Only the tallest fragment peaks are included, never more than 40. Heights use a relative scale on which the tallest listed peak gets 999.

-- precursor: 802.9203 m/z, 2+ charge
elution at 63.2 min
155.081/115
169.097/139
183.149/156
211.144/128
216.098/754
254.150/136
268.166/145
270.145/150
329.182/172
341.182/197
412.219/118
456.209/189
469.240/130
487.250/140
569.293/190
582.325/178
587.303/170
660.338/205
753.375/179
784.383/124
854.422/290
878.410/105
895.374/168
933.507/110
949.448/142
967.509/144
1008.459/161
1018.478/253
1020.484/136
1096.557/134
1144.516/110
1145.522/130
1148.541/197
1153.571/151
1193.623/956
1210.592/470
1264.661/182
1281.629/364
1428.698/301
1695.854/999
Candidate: PATAAPYGETVLGMVK
Confidence in the match: good, 90%
PTMs: none
Calculated mass: 1603.8280 Da
Precursor error: -1.2 ppm
Share of listed intensity explained: 20%
Observed mass: 1603.826 Da
Specificity: one end was not made by the enzyme
Residues the ladder does not order: P1-A2, P6-Y7, G8-K16
Matched peaks: 169.097 b2+; 270.145 b3+; 341.182 b4+; 412.219 b5+; 933.507 y9+; 1193.623 y11+; 1264.661 y12+

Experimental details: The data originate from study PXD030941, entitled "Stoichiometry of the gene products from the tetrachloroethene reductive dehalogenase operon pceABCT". Proteins were cut into peptides with trypsin. Mass spectrometer: Orbitrap Exploris 480.